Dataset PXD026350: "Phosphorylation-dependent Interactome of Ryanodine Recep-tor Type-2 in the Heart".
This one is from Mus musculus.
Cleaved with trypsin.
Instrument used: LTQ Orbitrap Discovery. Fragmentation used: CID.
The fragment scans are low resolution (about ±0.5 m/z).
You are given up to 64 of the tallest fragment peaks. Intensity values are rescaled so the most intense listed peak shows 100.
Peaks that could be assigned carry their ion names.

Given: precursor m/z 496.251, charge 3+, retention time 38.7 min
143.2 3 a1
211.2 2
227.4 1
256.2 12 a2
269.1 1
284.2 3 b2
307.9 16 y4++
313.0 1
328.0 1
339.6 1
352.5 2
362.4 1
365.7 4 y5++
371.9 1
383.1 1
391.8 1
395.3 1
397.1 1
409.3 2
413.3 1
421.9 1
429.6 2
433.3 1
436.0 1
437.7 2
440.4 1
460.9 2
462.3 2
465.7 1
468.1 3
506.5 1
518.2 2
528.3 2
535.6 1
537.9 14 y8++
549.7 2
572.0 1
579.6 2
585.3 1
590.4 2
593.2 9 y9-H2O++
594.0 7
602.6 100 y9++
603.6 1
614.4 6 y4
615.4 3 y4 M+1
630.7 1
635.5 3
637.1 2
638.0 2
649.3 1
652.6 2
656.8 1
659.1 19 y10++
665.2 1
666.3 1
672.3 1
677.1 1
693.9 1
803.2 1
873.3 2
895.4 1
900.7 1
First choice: [+57.0215]-LIEDTEDWRPR [85%]; anything else [15%]
Mods: carbamidomethylation on the N-terminus
Chemical formula: C64H99N19O22
Calculated monoisotopic mass: 1485.7212 Da
Bonds covered: 5 of 10
Organism: Mus musculus